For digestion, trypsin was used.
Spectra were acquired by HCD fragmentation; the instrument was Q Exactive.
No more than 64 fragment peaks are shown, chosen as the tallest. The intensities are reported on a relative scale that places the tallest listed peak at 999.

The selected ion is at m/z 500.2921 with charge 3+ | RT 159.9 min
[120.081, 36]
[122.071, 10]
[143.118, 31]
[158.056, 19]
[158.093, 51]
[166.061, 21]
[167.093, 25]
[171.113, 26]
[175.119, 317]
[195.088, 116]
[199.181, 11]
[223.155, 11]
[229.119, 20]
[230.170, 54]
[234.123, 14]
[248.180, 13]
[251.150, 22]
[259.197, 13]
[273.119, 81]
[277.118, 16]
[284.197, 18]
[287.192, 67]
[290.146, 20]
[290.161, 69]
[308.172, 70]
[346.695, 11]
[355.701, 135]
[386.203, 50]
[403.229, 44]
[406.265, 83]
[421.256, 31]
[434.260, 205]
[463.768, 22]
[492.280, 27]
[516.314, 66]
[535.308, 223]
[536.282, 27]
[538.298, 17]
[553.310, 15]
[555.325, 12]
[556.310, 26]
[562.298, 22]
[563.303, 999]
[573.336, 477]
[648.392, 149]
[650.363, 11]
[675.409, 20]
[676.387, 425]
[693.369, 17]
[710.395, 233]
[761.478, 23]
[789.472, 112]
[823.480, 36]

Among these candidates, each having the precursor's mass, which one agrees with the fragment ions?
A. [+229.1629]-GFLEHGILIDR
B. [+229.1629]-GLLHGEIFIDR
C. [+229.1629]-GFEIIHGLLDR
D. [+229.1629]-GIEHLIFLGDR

Answer: C ([+229.1629]-GFEIIHGLLDR). Matching the b and y ions to the spectrum gives 9 for A, 4 for B, 15 for C and 3 for D.

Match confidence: 99%
Assignments: 175.119 is y1, 290.146 is y2, 403.229 is y3, 516.314 is y4, 573.336 is y5, 710.395 is y6, 355.701 is y6^2+, 823.480 is y7, 287.192 is b1, 434.260 is b2, 563.303 is b3, 676.387 is b4, 789.472 is b5, 463.768 is b6^2+, 492.280 is b7^2+, 158.093 is y1-NH3, 273.119 is y2-NH3, 386.203 is y3-NH3, 555.325 is y5-H2O, 556.310 is y5-NH3, 693.369 is y6-NH3, 346.695 is y6-H2O^2+, 259.197 is a1, 406.265 is a2, 535.308 is a3, 648.392 is a4, 761.478 is a5, 143.118 is GL-CO internal, 167.093 is HG-CO internal, 171.113 is GL internal, 195.088 is HG internal, 223.155 is IH-CO internal, 229.119 is LD internal, 251.150 is IH internal, 277.118 is FE internal, 284.197 is GLL internal, 308.172 is IHG internal, 421.256 is IIHG internal, 120.081 is imm(F), 230.170 is whole tag